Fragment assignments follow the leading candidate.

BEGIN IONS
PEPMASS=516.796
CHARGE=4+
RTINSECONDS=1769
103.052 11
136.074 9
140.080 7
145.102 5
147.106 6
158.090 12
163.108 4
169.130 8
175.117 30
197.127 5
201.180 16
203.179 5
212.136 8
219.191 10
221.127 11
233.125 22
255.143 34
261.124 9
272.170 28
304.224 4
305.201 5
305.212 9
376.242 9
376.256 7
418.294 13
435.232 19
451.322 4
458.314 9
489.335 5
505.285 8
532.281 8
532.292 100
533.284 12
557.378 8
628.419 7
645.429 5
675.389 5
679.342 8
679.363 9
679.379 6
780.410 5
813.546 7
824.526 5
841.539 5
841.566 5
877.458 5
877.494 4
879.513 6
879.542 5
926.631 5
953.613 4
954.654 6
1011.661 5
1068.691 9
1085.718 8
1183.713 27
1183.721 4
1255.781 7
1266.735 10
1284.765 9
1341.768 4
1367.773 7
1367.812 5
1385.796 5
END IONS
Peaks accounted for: 136.074 (Y immonium), 158.090 (y1-NH3), 175.117 (y1), 197.127 (int. PV), 255.143 (y2-NH3), 261.124 (int. PY), 272.170 (y2), 305.212 (intact tag), 418.294 (b1), 435.232 (y3), 489.335 (b2), 532.292 (y4), 628.419 (b3-NH3), 645.429 (b3), 679.363 (y5), 780.410 (y6), 824.526 (b5-NH3), 841.566 (b5), 954.654 (b6), 1011.661 (b7), 1068.691 (b8), 1183.713 (b9), 1266.735 (b10-H2O), 1284.765 (b10), 1367.812 (b11-H2O), 1385.796 (b11)
Proposed peptide: [+304.2054]-LARPVLGGN[+0.9840]TTFPYPR 60%; [+304.2054]-LARPVLGGNTTFPYPR picked at isotope +1 35%
Precursor neutral mass: 2063.155 Da

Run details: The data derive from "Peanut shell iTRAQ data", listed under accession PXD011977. The sample was obtained from Arachis hypogaea. Experimental condition: run type: fraction series; material: shell; extract: high-pH reversed-phase peptide fraction; itraq channels: mixed treatment conditions. Cleaved with trypsin. Spectrometer: TripleTOF 5600.